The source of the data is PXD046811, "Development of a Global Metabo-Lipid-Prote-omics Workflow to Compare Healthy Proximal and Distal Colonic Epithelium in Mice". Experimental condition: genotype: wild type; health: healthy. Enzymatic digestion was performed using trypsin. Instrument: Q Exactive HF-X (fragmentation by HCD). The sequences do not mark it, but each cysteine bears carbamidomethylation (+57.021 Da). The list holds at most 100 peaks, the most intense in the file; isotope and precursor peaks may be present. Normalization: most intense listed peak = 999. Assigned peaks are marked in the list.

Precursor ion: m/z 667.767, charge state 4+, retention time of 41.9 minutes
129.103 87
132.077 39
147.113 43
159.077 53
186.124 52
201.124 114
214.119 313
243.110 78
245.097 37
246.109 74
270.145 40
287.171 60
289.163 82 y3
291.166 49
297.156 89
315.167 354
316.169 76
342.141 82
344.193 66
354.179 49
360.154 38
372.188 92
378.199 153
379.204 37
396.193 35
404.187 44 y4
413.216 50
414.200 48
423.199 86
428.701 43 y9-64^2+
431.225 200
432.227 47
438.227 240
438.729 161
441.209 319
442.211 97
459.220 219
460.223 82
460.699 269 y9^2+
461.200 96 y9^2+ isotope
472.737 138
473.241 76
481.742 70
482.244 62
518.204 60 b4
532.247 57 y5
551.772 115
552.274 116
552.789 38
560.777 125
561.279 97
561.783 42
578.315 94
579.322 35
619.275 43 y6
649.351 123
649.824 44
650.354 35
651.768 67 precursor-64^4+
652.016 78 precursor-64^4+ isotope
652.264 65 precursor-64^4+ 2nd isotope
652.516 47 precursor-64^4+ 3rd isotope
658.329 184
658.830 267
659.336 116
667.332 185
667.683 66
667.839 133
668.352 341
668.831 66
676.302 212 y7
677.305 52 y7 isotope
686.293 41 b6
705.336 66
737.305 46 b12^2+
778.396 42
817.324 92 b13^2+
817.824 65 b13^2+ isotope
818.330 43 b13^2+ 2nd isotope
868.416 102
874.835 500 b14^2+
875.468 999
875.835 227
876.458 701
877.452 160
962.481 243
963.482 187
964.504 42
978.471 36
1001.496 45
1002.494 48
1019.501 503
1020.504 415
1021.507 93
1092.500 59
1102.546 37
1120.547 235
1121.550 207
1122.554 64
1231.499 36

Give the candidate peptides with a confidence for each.
1. DMRDPAVCRPCDCDPM(+15.99)GSQDGGR (99%)